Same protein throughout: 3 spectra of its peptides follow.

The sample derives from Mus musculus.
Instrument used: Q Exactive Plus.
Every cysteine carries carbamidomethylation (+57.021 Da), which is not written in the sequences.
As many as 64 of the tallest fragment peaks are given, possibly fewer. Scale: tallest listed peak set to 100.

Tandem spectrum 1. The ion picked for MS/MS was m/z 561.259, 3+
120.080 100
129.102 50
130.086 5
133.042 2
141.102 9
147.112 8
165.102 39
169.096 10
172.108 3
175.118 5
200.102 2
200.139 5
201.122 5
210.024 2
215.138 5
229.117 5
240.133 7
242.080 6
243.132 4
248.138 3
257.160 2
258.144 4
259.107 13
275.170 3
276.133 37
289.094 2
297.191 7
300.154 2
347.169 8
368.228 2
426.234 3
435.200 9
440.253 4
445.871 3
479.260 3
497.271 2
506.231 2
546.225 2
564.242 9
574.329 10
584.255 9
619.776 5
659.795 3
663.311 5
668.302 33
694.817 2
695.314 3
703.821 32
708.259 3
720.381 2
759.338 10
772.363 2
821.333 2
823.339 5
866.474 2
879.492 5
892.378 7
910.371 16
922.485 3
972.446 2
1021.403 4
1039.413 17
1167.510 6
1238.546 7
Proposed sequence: FQAPAKESCVECQK
Conf.: high
Fragment annotation: 147.112 = y1; 275.170 = y2; 435.200 = y3; 564.242 = y4; 663.311 = y5; 823.339 = y6; 910.371 = y7; 1039.413 = y8; 1167.510 = y9; 584.255 = y9++; 1238.546 = y10; 619.776 = y10++; 668.302 = y11++; 445.871 = y11+++; 703.821 = y12++; 276.133 = b2; 347.169 = b3; 129.102 = y1-H2O; 130.086 = y1-NH3; 257.160 = y2-H2O; 258.144 = y2-NH3; 546.225 = y4-H2O; 1021.403 = y8-H2O; 659.795 = y11-NH3++; 694.817 = y12-H2O++; 259.107 = b2-NH3; 248.138 = a2; 141.102 = internal AP-CO; 169.096 = internal AP; 172.108 = internal QA-CO; 200.102 = internal QA; 200.139 = internal AK; 201.122 = internal VE-CO; 229.117 = internal VE; 240.133 = internal APA; 289.094 = internal CQ; 297.191 = internal PAK; 368.228 = internal APAK; 426.234 = internal PAKE; 120.080 = immonium F; 133.042 = immonium C(cam); 695.314 = y12-H2O++ 13C

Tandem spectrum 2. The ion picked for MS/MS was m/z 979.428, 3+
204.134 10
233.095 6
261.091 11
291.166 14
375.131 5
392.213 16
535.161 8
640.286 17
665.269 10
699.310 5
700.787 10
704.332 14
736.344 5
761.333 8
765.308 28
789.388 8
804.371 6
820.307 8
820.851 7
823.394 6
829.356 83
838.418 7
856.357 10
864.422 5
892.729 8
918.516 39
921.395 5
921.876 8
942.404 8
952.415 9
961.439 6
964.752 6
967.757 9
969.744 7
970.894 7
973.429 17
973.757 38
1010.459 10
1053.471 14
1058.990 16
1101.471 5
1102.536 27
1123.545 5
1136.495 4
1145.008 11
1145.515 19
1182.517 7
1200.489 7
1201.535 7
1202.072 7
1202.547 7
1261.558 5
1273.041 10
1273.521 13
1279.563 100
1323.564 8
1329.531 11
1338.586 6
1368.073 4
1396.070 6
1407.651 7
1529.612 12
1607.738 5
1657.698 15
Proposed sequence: MENCLGDSRHEAEKPETSENTETSGK
Conf.: high
Fragment annotation: 204.134 = y2; 291.166 = y3; 392.213 = y4; 736.344 = y7; 952.415 = y9; 1053.471 = y10; 1182.517 = y11; 1279.563 = y12; 640.286 = y12++; 1407.651 = y13; 704.332 = y13++; 1607.738 = y15; 804.371 = y15++; 1058.990 = y19++; 1145.008 = y21++; 1338.586 = y24++; 892.729 = y24+++; 261.091 = b2; 375.131 = b3; 535.161 = b4; 1200.489 = b10; 1329.531 = b11; 665.269 = b11++; 700.787 = b12++; 1529.612 = b13; 765.308 = b13++; 1657.698 = b14; 829.356 = b14++; 942.404 = b16++; 1273.041 = b22++; 1323.564 = b23++; 1261.558 = y12-H2O; 1136.495 = y21-NH3++; 820.851 = b14-NH3++; 233.095 = a2; 973.429 = parent-H2O+++; 973.757 = parent-NH3+++; 1145.515 = y21++ 13C; 1273.521 = b22++ 13C

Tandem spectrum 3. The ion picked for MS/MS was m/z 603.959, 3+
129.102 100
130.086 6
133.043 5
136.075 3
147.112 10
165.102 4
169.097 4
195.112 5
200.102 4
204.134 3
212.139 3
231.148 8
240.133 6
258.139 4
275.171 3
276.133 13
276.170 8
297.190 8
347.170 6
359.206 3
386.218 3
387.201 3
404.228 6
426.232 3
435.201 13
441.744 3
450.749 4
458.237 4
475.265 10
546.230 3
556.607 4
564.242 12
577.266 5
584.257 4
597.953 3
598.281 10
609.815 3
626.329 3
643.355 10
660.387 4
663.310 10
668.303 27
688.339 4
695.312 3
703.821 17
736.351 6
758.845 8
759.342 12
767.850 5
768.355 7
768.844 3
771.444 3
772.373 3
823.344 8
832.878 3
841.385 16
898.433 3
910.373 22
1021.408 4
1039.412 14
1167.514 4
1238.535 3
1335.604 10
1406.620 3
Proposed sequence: KFQAPAKESCVECQK
Conf.: high
Fragment annotation: 147.112 = y1; 275.171 = y2; 435.201 = y3; 564.242 = y4; 663.310 = y5; 823.344 = y6; 910.373 = y7; 1039.412 = y8; 1167.514 = y9; 584.257 = y9++; 1238.535 = y10; 1335.604 = y11; 668.303 = y11++; 703.821 = y12++; 767.850 = y13++; 841.385 = y14++; 276.170 = b2; 404.228 = b3; 475.265 = b4; 643.355 = b6; 771.444 = b7; 450.749 = b8++; 688.339 = b12++; 768.355 = b13++; 129.102 = y1-H2O; 130.086 = y1-NH3; 546.230 = y4-H2O; 1021.408 = y8-H2O; 695.312 = y12-NH3++; 758.845 = y13-H2O++; 832.878 = y14-NH3++; 387.201 = b3-NH3; 458.237 = b4-NH3; 626.329 = b6-NH3; 441.744 = b8-H2O++; 759.342 = b13-H2O++; 597.953 = parent-H2O+++; 598.281 = parent-NH3+++; 169.097 = internal AP; 200.102 = internal QA; 240.133 = internal APA; 258.139 = internal KE; 276.133 = internal FQ; 297.190 = internal PAK; 347.170 = internal FQA; 426.232 = internal PAKE; 133.043 = immonium C(cam); 768.844 = b13++ 13C

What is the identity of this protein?
LIM domain and actin-binding protein 1 (Lima1, Q9ERG0).

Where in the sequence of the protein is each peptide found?
MENCLGDSRHEAEKPETSENTETSGK (161-186), KFQAPAKESCVECQK (379-393), FQAPAKESCVECQK (380-393).

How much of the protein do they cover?
The covered part amounts to 41 of 753 residues (5%).